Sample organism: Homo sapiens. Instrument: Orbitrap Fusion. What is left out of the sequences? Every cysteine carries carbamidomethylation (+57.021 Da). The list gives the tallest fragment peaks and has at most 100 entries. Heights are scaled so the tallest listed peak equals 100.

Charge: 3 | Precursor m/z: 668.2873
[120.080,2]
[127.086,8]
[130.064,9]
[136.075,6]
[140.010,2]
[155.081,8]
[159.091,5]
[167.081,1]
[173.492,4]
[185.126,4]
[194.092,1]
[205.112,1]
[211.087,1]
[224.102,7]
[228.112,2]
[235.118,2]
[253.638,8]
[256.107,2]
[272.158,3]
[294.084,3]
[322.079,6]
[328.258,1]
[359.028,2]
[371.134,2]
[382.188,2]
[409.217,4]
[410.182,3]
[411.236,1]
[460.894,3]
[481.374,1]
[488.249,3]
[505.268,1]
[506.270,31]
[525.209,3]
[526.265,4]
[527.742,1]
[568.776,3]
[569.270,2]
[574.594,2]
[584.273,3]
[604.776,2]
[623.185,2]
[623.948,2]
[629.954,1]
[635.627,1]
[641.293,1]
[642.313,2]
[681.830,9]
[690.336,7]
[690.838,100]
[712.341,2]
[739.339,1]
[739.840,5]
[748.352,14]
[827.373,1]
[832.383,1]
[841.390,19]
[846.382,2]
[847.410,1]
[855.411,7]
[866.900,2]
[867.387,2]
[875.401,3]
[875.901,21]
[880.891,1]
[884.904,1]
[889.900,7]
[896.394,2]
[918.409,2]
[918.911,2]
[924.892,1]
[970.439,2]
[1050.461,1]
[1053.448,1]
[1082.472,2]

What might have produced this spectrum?
GPS[Phospho]WDPFR[Label:13C(6)15N(4)]DWYPHSR[Label:13C(6)15N(4)] (99%)

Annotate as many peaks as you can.
185.126 -> y1 +R[Label:13C(6)15N(4)], 272.158 -> y2 +S, 409.217 -> y3 +H, 205.112 -> y3²⁺, 506.270 -> y4 +P, 253.638 -> y4²⁺, 855.411 -> y6 +WY, 970.439 -> y7 +D, 568.776 -> y8²⁺ +R[Label:13C(6)15N(4)], 642.313 -> y9²⁺ +F, 690.838 -> y10²⁺ +P, 748.352 -> y11²⁺ +D, 841.390 -> y12²⁺ +W, 924.892 -> y13²⁺ +S[Phospho], 155.081 -> b2 +GP, 322.079 -> b3 +S[Phospho], 623.185 -> b5 +WD, 681.830 -> y10-H2O²⁺, 739.339 -> y11-H2O²⁺, 739.840 -> y11-NH3²⁺, 832.383 -> y12-H2O²⁺, 875.901 -> y13-H3PO4²⁺, 224.102 -> b3-H3PO4, 410.182 -> b4-H3PO4, 525.209 -> b5-H3PO4, 1050.461 -> b9-H3PO4, 127.086 -> a2, 294.084 -> a3, 635.627 -> prec-H3PO4³⁺, 235.118 -> internal-PH, 411.236 -> internal-PFR[Label:13C(6)15N(4)], 526.265 -> internal-DPFR[Label:13C(6)15N(4)], 712.341 -> internal-PFR[Label:13C(6)15N(4)]DW, 875.401 -> internal-PFR[Label:13C(6)15N(4)]DWY, 120.080 -> F immonium, 136.075 -> Y immonium, 159.091 -> W immonium, 569.270 -> y8²⁺ iso1

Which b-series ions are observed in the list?
b2, b3 and b5.

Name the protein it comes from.
Heat shock protein beta-1 (HSPB1, P04792), residues 13 to 27.

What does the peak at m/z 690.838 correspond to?
The annotation at m/z 690.838 is y10²⁺, which stands for the last 10 residues (PFRDWYPHSR), charge 2+.

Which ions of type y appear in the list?
y1, y2, y3, y4, y6, y7, y8, y9, y10, y11, y12 and y13.